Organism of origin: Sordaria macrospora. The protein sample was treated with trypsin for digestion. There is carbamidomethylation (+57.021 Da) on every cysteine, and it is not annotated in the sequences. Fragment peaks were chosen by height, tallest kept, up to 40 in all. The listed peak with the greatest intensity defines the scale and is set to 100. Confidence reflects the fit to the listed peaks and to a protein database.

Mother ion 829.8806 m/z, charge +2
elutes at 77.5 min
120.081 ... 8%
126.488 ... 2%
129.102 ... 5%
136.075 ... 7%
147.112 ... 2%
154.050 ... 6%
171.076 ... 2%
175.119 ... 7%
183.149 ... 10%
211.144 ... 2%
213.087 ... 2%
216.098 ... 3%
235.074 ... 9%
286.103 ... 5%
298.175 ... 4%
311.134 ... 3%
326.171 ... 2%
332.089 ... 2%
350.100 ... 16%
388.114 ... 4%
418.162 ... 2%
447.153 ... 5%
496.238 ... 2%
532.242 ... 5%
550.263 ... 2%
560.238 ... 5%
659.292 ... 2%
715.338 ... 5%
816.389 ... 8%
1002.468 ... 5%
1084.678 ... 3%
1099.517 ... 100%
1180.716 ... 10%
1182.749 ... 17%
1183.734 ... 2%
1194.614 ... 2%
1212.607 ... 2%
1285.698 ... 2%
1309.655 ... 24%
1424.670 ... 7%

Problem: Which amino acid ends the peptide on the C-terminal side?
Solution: It is arginine (R).

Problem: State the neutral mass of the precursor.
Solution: Neutral mass: 1657.747 Da; formula: (m/z − 1.00728) × 2.

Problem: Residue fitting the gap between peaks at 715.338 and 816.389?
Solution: Delta = 101.051; match: threonine (T) (residue mass 101.048).

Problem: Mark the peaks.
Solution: y(1) +R = 175.119; y(5) = 715.338; y(6) +T = 816.389; y(7) +W = 1002.468; y(8) +P = 1099.517; y(8)++ = 550.263; y(9) +I = 1212.607; y(10) +P = 1309.655; y(11) +D = 1424.670; b(2) +SM(ox) = 235.074; b(3) +D = 350.100; b(4) +P = 447.153; b(5) +I = 560.238; b(2)-CH4SO = 171.076; b(3)-CH4SO = 286.103; b(3)-H2O = 332.089; b(5)-CH4SO = 496.238; a(5) = 532.242; PI-CO internal = 183.149; PI internal = 211.144; DP internal = 213.087; DPI internal = 326.171; immonium F = 120.081; immonium Y = 136.075

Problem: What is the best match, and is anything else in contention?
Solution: SM(ox)DPIPWTTYFER - 0.99

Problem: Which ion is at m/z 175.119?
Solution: You are looking at y(1) at m/z 175.119, which corresponds to the last residue (R), charge 1+.

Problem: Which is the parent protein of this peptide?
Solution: Protein phosphatase methylesterase 1 (SMACR_00231, A0A8S9A1D1), residues 90 to 102.

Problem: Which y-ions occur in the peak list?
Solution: y1, y5, y6, y7, y8, y9, y10 and y11.